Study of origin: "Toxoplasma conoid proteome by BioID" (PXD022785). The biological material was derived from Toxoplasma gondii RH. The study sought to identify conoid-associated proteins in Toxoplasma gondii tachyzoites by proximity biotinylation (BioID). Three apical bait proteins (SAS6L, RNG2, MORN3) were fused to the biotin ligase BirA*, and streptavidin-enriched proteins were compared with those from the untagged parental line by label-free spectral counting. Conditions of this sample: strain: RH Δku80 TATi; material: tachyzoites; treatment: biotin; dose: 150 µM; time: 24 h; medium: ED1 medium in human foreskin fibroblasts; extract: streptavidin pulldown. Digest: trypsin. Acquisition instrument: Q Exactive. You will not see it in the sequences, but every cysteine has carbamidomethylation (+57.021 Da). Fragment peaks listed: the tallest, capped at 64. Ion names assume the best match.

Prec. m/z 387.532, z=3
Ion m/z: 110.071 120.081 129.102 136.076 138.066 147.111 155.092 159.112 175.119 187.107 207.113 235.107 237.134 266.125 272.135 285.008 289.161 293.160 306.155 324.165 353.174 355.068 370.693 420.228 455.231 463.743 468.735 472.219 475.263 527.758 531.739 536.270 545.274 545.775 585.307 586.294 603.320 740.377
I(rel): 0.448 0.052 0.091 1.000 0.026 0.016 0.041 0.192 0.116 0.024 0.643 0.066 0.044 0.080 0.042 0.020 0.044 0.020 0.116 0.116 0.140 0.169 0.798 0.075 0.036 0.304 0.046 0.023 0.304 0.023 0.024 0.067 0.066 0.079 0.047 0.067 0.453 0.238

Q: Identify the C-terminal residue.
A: That is arginine (R).

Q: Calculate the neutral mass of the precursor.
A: 1159.574 Da; that is (m/z − 1.00728) times 3.

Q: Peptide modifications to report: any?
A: Negative.

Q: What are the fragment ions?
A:
  175.12 y(1) +R
  289.16 y(2) +N
  475.26 y(4) +SV
  603.32 y(5) +Q
  740.38 y(6) +H
  370.69 y(6)^2
  420.23 y(7)^2 +V
  463.74 y(8)^2 +S
  545.27 y(9)^2 +Y
  235.11 b(2) +AY
  272.14 y(2)-NH3
  585.31 y(5)-H2O
  586.29 y(5)-NH3
  293.16 y(5)-H2O^2
  455.23 y(8)-NH3^2
  536.27 y(9)-H2O^2
  207.11 a(2)
  159.11 SV-CO internal
  187.11 SV internal
  237.13 VH internal
  266.13 HQ internal
  306.16 SVH-H2O internal
  324.17 SVH internal
  110.07 Imm-H
  136.08 Imm-Y
  545.78 y(9)^2 13C

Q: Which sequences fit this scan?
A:
  AYSVHQSVNR 99%

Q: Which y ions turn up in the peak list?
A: y1, y2, y4, y5, y6, y7, y8 and y9.

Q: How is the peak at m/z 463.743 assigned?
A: m/z 463.743 corresponds to y(8)^2, i.e. the last 8 residues (SVHQSVNR), charge 2+.

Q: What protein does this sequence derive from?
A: Transmembrane protein (TGRH88_071140, A0A7J6K2Z6), residues 640 to 649.